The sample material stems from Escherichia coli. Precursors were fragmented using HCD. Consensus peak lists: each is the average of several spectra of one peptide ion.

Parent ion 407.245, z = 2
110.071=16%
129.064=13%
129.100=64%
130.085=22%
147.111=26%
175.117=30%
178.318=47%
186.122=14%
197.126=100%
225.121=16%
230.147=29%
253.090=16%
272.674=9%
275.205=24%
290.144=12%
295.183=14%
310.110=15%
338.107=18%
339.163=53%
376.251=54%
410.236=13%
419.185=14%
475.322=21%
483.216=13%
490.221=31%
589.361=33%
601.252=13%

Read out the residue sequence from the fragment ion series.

Precursor m/z 407.245, charge 2+, neutral mass 812.475 Da.

The y ions, taken from the C-terminus, build up from water plus a proton (19.018):
y1 147.111: +128.093 = K
y2 275.205: +128.094 = K
y3 376.251: +101.046 = T
y4 475.322: +99.071 = V
y5 589.361: +114.039 = N
Delta (MH+ - last y): 224.12 = a gap that this step does not resolve

b ladder (N-terminus first), start = proton (1.007):
b? 225.121: +224.114 = a gap that this step does not resolve
b? 339.163: +114.042 = N

That gives [224.114 Da]NVTKK; these steps do not settle the rest.

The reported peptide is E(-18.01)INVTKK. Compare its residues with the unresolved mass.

E(-18.01)I weighs 224.116, for the gap of 224.114.
Calculated mass 812.476 Da; observed 812.475 Da.

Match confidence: 99%
Peak assignments: y1 = 147.111; y2 = 275.205; y3 = 376.251; y4 = 475.322; y5 = 589.361; y5++ = 295.183; b2 = 225.121; b3 = 339.163; y1-H2O = 129.100; y1-NH3 = 130.085; a2 = 197.126; internal TK = 230.147